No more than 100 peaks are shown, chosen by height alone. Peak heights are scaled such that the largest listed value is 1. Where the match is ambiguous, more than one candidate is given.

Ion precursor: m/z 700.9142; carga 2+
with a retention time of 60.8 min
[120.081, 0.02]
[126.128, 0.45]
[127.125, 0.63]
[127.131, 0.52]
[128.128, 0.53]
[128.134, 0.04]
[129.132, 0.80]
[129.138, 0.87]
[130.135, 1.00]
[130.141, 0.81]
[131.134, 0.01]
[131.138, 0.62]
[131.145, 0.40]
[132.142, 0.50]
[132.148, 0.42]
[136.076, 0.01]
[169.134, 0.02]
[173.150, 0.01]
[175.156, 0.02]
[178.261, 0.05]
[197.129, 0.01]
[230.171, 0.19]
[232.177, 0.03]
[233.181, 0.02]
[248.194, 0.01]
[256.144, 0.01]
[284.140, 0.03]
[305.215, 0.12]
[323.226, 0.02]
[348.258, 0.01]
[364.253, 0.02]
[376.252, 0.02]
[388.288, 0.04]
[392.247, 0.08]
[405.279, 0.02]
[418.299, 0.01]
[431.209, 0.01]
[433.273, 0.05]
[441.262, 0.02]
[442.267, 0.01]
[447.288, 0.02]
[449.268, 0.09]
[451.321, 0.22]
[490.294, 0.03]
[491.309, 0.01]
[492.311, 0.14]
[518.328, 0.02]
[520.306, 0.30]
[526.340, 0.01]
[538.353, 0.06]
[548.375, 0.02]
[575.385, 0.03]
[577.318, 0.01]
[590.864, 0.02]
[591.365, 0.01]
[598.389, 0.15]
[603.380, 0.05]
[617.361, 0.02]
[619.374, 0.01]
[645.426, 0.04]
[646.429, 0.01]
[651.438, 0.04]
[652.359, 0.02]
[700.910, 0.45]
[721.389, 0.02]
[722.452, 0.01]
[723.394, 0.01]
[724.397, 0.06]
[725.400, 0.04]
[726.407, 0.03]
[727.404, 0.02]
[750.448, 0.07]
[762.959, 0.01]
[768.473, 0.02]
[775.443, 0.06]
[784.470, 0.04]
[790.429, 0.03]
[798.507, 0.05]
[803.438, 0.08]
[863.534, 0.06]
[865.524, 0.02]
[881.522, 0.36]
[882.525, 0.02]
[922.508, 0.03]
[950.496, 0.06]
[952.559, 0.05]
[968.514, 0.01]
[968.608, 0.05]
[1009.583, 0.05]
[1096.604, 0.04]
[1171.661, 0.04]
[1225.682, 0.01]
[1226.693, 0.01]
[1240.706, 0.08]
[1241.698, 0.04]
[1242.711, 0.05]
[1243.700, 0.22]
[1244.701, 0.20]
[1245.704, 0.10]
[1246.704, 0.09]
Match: [TMTpro]-SGAPWFK[TMTpro], almost certain
Mods: a TMTpro tag on the N-terminus and a TMTpro tag on K7
Mass error: +2.1 ppm
Share of listed intensity explained: 80%
Bond coverage: 6 of 6
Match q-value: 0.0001
Protein match: Nexilin (Nexn, Q7TPW1)
Measured neutral mass: 1399.814 Da
Order not shown by the fragments: none
Fragment assignments: immonium F 120.081; reporter 126.128; reporter 127.125; reporter 127.131; reporter 128.128; reporter 128.134; reporter 129.132; reporter 129.138; reporter 130.135; reporter 130.141; reporter 131.134; reporter 131.138; reporter 131.145; reporter 132.142; reporter 132.148; PW-CO internal 256.144; PW internal 284.140; cleaved tag 305.215; a1 364.253; b1 392.247; PWF internal 431.209; y4^2 441.262; b2 449.268; y1 451.321; a3 492.311; b3 520.306; y2 598.389; b4 617.361; precursor^2 700.910; a5 775.443; y3 784.470; b5 803.438; y4 881.522; y4 13C 882.525; y5 952.559; y6 1009.583

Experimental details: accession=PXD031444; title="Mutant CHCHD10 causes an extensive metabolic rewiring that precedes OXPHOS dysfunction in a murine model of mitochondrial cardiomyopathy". Sample source (organism): Mus musculus. Sample conditions: material: heart. Protein digestion was performed with trypsin. Fragment spectra were generated by HCD and measured on Orbitrap Fusion Lumos.